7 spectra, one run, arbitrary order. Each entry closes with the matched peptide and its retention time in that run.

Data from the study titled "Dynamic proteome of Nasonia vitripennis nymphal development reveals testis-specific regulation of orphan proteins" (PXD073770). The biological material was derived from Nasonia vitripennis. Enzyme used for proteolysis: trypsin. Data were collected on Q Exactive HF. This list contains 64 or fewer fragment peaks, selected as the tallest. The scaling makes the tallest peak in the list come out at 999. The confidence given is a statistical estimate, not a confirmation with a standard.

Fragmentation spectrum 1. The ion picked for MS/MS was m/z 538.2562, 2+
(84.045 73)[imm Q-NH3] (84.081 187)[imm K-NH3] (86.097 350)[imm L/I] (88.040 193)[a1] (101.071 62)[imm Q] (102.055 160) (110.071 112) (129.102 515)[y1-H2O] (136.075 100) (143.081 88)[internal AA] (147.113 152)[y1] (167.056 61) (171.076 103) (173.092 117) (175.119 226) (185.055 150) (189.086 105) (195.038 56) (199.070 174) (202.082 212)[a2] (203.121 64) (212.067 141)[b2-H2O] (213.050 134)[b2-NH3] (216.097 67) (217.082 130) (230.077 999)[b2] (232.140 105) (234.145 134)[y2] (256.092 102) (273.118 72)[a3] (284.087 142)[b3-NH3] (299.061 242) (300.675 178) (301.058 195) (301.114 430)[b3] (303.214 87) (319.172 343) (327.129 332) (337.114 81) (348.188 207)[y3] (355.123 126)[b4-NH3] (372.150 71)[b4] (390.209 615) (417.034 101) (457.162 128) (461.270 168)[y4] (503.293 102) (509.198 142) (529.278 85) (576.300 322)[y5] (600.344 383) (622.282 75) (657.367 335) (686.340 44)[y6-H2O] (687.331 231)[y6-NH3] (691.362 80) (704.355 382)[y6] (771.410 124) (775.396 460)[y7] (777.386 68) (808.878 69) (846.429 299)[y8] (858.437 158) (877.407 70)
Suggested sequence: DNAAQDINSK (99%)
RT: 14.6 min

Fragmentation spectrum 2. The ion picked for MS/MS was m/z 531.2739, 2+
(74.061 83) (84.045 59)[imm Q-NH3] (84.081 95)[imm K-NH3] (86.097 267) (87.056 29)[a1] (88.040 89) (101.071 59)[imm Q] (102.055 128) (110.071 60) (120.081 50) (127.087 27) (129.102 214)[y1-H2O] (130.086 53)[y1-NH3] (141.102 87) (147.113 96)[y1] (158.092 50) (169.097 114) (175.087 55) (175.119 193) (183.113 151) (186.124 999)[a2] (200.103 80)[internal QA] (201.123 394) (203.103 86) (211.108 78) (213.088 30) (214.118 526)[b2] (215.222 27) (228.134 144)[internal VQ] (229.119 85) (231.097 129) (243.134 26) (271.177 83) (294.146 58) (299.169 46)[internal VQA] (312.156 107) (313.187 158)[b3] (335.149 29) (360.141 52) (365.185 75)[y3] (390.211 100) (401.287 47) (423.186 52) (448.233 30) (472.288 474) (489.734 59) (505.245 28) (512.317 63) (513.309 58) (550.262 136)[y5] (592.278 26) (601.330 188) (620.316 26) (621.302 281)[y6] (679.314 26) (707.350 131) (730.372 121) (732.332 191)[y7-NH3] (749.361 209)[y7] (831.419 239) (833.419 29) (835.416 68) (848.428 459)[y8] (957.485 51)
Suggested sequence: NVVQAGQSMK (99%)
Apparently also in the isolation window: EVTEEPVTR, 2+, precursor 530.27. Ions: y1 (175.119) | b2 (229.119) | y4 (472.288) | y5 (601.330) | y6 (730.372) | y7 (831.419)
RT: 20.1 min

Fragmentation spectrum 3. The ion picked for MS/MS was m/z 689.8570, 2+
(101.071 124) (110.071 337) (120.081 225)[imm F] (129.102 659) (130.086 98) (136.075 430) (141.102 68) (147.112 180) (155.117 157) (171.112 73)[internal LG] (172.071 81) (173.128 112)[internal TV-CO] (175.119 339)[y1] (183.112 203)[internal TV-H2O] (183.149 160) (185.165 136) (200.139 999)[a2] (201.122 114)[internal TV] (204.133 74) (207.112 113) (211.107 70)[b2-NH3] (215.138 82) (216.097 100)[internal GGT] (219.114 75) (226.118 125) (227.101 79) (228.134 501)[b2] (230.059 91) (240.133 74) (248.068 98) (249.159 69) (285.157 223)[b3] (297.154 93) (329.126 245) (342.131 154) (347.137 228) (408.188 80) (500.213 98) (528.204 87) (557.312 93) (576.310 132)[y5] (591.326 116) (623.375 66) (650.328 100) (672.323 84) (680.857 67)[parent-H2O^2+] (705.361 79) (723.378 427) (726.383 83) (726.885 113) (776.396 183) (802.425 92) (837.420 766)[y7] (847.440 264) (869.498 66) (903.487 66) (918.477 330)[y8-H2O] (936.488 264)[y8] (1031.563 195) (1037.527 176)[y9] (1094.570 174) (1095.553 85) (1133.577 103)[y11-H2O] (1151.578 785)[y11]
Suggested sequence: NLGGTVFNSSNIR (98%)
Apparently also in the isolation window: C[+57.0215]SVLAAANPVYGR, 2+, precursor 689.35. Ions: b2 (248.068) | b3 (347.137) | y5 (591.326) | y6 (705.361) | y8 (847.440) | y10 (1031.563)
RT: 52.1 min

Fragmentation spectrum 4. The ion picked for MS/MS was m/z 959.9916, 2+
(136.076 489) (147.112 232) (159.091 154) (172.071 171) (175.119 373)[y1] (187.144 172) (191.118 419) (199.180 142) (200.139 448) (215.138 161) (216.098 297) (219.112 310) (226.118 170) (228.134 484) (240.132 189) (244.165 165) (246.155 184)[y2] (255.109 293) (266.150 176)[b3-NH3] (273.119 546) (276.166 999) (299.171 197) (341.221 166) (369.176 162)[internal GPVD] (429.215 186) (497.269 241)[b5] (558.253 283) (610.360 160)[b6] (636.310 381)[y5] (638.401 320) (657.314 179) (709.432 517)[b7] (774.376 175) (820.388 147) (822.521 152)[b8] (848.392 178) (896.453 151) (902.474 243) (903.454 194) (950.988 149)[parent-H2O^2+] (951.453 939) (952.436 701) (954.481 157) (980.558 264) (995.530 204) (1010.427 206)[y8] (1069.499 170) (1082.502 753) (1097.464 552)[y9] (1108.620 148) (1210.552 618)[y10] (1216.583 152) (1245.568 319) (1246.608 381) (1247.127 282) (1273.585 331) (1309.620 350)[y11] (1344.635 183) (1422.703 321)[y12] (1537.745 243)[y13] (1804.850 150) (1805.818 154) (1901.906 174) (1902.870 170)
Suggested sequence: KGPVDLVLSC[+57.0215]VDNFEAR (99%)
RT: 81.7 min

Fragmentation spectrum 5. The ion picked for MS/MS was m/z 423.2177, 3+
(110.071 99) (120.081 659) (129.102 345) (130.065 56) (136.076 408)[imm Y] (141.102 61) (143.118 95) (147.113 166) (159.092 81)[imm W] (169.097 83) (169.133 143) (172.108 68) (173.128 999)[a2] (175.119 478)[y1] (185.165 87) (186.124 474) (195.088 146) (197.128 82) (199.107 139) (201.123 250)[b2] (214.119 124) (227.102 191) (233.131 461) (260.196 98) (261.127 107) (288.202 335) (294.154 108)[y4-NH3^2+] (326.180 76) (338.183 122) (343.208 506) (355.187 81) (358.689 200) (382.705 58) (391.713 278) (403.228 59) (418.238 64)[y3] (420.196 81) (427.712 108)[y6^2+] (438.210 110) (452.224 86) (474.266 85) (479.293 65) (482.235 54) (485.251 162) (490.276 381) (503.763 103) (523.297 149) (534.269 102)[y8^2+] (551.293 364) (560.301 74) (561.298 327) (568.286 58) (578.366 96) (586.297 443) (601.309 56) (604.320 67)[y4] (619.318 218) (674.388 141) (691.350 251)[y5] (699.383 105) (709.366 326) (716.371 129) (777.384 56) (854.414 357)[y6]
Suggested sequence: SLNVYSWKDR (99%)
RT: 43.5 min

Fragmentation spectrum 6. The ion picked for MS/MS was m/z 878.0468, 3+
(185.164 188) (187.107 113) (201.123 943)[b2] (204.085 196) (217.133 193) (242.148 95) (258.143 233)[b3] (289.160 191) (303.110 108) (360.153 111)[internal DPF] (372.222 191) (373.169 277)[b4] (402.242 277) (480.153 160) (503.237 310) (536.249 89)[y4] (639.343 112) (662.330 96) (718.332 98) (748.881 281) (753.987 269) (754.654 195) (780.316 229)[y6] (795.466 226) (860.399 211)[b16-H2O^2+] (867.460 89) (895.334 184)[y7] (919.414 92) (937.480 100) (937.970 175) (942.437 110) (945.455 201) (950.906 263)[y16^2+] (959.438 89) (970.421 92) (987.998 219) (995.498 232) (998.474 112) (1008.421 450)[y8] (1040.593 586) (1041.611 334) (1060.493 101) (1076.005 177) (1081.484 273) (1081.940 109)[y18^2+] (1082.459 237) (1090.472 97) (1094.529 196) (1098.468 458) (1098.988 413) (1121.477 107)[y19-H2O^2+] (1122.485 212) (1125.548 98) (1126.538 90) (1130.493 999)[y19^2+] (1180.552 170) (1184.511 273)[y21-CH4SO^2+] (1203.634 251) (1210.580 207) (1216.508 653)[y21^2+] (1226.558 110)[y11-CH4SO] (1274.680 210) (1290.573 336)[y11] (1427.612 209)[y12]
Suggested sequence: TVGDPFDMNVEHGPQIDEDQM[+15.9949]NK (99%)
RT: 61.6 min

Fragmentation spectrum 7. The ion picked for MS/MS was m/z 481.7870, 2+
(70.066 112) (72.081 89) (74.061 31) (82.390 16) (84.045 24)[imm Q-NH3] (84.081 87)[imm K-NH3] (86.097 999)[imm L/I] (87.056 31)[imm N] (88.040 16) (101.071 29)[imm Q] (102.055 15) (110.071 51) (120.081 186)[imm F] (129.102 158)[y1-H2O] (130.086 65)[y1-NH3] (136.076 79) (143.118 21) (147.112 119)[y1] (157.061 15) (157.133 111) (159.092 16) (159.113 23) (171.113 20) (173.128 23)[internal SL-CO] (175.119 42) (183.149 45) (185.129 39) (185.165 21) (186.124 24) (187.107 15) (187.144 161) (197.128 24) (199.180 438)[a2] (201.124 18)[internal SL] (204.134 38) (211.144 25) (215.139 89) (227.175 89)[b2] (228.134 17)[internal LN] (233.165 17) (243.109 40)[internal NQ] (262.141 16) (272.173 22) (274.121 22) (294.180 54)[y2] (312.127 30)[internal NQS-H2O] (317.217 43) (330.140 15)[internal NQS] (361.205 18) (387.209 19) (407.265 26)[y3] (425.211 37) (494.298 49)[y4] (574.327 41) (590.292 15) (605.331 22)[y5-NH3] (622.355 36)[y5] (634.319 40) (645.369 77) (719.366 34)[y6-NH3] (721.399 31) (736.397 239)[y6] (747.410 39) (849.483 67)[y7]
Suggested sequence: LLNQSLFK (99%)
RT: 54.7 min